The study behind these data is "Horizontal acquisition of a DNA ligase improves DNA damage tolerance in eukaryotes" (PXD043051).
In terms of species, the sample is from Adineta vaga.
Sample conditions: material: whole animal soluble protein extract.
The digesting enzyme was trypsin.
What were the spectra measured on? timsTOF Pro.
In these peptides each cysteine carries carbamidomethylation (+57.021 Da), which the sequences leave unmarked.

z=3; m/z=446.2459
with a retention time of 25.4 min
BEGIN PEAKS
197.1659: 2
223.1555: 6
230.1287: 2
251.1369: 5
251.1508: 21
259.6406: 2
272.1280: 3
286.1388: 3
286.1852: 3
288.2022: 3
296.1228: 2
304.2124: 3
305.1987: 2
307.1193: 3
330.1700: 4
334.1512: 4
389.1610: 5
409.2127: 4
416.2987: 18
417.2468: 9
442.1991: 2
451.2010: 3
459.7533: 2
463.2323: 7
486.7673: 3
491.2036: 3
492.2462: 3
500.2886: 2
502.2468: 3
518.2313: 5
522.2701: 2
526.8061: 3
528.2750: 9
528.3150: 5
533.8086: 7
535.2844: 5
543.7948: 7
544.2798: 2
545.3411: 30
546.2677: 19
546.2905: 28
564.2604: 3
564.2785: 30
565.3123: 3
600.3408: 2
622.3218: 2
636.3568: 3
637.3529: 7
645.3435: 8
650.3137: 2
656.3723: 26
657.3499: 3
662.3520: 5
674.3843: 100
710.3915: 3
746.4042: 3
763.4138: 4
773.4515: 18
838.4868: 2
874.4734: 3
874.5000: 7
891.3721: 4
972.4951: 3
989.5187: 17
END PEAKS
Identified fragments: {"416.30": "y3", "545.34": "y4", "674.38": "y5", "773.45": "y6", "874.50": "y7", "989.52": "y8", "543.79": "y9++", "600.34": "y10++", "251.15": "b2", "463.23": "b4", "564.28": "b5", "286.19": "y2-NH3", "528.32": "y4-NH3", "656.37": "y5-H2O", "972.50": "y8-NH3", "535.28": "y9-NH3++", "546.27": "b5-H2O", "223.16": "a2", "528.28": "int(EELR)"}
Candidates, best first:
  HLPDTVEELRK (65%)
  HIPDTVEELRK (35%)
The I/L forms fit the peaks equally well.
Neutral mass: 1335.716 Da